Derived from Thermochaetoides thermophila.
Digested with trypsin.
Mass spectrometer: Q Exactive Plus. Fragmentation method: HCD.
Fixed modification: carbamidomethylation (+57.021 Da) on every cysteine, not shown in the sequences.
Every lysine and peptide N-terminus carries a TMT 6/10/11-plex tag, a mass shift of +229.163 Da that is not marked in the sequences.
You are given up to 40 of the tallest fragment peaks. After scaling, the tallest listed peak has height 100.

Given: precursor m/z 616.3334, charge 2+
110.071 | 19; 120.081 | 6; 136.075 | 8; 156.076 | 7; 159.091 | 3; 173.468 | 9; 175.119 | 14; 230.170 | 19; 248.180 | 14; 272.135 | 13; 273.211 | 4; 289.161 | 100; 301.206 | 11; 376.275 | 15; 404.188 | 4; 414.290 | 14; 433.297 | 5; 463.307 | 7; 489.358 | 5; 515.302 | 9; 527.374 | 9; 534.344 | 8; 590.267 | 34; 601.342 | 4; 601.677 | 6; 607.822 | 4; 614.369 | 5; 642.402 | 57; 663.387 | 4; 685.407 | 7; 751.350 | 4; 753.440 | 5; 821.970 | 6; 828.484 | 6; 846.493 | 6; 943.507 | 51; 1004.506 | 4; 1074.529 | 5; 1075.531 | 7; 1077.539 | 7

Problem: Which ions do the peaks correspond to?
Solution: 289.16 = y2, 642.40 = b4, 943.51 = b6, 590.27 = y4, 230.17 = whole tag, 414.29 = b2, 175.12 = y1, 272.14 = y2-NH3, 301.21 = b1, 527.37 = b3, 828.48 = b5, 273.21 = a1, 404.19 = y3, 607.82 = parent-NH3++, 159.09 = immonium W

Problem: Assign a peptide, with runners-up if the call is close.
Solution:
- ALIDWN(deam)NR	0.99

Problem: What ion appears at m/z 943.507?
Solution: The peak at m/z 943.507 is b6: the first 6 residues (ALIDWN), charge 1+.

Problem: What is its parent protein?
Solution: NAD(+) diphosphatase (CTHT_0023570, G0S500, Chaetomium thermophilum), residues 196 to 203.

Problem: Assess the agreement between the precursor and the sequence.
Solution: Error in ppm: -3.0 (calculated m/z 616.3353).

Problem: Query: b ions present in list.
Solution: b1, b2, b3, b4, b5 and b6.